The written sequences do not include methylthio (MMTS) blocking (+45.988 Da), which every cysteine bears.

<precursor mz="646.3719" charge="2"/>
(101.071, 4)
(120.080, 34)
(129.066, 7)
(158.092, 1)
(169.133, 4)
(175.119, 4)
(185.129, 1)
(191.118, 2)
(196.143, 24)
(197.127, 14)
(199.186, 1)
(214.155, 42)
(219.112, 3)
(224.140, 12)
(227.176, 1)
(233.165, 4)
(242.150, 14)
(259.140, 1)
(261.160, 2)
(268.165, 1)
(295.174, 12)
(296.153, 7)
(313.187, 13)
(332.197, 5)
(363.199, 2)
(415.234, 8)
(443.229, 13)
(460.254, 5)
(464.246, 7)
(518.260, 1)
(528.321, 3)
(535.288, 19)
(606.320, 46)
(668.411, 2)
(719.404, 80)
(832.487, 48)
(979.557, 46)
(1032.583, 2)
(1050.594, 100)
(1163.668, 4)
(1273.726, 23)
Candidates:
1. QIAFILAATSTR (high, 99%)
Formula: C58H98N16O17
Error: -0.3 ppm
Backbone bonds with an ion: 10 of 11
Protein: Vitellogenin-like (AOXY_G13922, A0AAD8G1Q3)
Protein positions: 1422-1433
Measured neutral mass: 1290.729 Da
Labelled peaks: [(175.119, "y1 +R"), (363.199, "y3 +ST"), (464.246, "y4 +T"), (535.288, "y5 +A"), (606.320, "y6 +A"), (719.404, "y7 +L"), (832.487, "y8 +I"), (979.557, "y9 +F"), (1050.594, "y10 +A"), (1163.668, "y11 +I"), (242.150, "b2 +QI"), (313.187, "b3 +A"), (460.254, "b4 +F"), (158.092, "y1-NH3"), (259.140, "y2-NH3"), (518.260, "y5-NH3"), (1032.583, "y10-H2O"), (224.140, "b2-H2O"), (295.174, "b3-H2O"), (443.229, "b4-NH3"), (668.411, "b6-H2O"), (101.071, "a1"), (214.155, "a2"), (185.129, "int IA"), (191.118, "int AF-CO"), (219.112, "int AF"), (227.176, "int IL"), (233.165, "int FI-CO"), (261.160, "int FI"), (332.197, "int IAF"), (120.080, "imm F")]

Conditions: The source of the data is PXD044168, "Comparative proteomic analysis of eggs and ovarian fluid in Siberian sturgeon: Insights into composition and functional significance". The sample comes from Acipenser baerii. Comparative proteomic study of eggs and ovarian fluid collected from the same five hormonally stimulated Siberian sturgeon females in the spawning season. The aim was to characterise the protein composition of both materials and identify differentially abundant proteins and their functions. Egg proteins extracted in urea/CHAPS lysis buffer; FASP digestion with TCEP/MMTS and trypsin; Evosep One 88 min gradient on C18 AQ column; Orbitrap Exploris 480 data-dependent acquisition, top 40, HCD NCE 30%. Digestion of the proteins employed trypsin. For these measurements the instrument was Orbitrap Exploris 480.